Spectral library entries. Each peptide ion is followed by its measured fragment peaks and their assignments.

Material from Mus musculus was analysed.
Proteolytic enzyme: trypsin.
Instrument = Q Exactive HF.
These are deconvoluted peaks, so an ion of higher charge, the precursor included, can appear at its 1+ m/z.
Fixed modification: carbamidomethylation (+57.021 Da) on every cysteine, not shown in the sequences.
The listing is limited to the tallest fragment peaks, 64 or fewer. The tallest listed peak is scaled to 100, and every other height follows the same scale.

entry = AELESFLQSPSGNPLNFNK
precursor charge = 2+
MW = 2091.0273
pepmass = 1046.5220
ProductMz  Rel. Int.  annotation
--------------------------------
151.0836   3
154.6720   3
174.1840   4
201.0866   11         b2
204.5375   4
220.6118   4
243.1338   8          int. EL
254.1123   4
261.1553   5          y2
261.2579   4
280.8984   5
293.9712   4
314.1706   18         b3
336.3999   5
347.4775   4
350.2795   6
390.6187   6
408.2250   11         y3
469.2494   5
522.2657   17         y4
658.3306   5
659.3004   7          b6-18
677.3148   11         b6
729.4606   6
732.4038   40         y6
1034.1891  6
1087.5555  100        y10
1173.7662  6
1174.5883  96         y11
1252.6429  7
1285.6268  39         y12-17
1302.6412  11         y12
1415.7231  25         y13
1562.7826  7          y14
Confidence: 99%

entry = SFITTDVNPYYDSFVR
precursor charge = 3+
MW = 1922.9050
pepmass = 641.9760
ProductMz  Rel. Int.  annotation
--------------------------------
143.1173   1
155.0700   2
157.0972   1
159.0915   1
162.0914   4
175.1190   8          y1
177.1122   8
183.1129   2
185.1649   3
187.1078   1
187.1441   7          int. IT-28
199.0968   1
200.1396   5
203.1027   2          int. TT
207.1128   53         a2
215.1389   10         int. IT
217.0819   2          int. TD
227.1026   3
228.1341   9
233.1286   12         int. PY-28
235.1077   26         b2
239.1488   4
261.1232   4          int. PY
283.1750   3
285.1548   3
287.1482   1
300.1185   5          int. TTD-18
318.1297   4          int. TTD
327.2020   3
331.1752   1
348.1918   6          b3
375.2014   2
417.1984   5          int. TTDV
419.2288   2
421.2563   2          y3
445.4482   1
449.2396   2          b4
486.2185   2
508.2876   24         y4
557.2968   1
580.7704   1          y9(2+)
607.8237   3
614.3530   2
623.3154   19         y5
665.3145   2          b6
729.5377   2
746.3724   1          b7-18
786.3776   59         y6
813.5220   1
819.4535   3
827.4725   1
827.9656   2
949.4409   15         y7
998.5636   28
1039.6143  17
1046.4937  100        y8
1089.4445  1
1160.5367  15         y9
1214.6469  3
1242.2375  1
1327.7217  13
1426.7908  16
1525.8621  13
Confidence: 99%

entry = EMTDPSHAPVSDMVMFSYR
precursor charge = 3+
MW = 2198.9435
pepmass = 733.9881
ProductMz  Rel. Int.  annotation
--------------------------------
152.0569   3
167.0813   5          int. PS-18
171.1131   4
173.1285   5
175.1190   3          y1
177.1024   5
185.0921   14         int. PS
197.1284   10         int. PV
199.1077   4
199.1804   5
201.1235   3
203.1207   3
205.0974   10
225.0980   3          int. SH
226.1550   3
227.1026   13
233.0956   17         a2
240.1707   2
243.0797   3          b2-18
244.1648   15
261.0903   2          b2
280.1664   4
308.1060   9
324.1303   6
338.1818   2          y2
345.2133   2
373.2071   4
393.1883   7          y6-17(2+)
425.2142   10         y3
441.1427   3
459.1565   4          b4-18
508.2146   3
528.2402   3
564.2921   9
572.2820   41         y4
609.2650   3          y10-17(2+)
618.3296   10
634.7668   4
658.3238   7
691.3040   8
703.3225   93         y5
717.3959   2
791.3672   16
802.3898   52         y6
820.3439   9
840.4127   2
851.3373   29         b8-18
862.8819   3
919.4904   9
933.4297   30         y7
955.4921   6
970.4457   3          y17(2+)
971.4296   2
1019.5093  4
1047.4542  10         b10-18
1135.4958  6          y9
1145.5852  100
1183.5042  9
1249.5143  27         b12-18
1331.6167  29         y11
1380.5566  6          b13-18
1387.5996  26
1404.6459  2
1873.9165  2
Confidence: 99%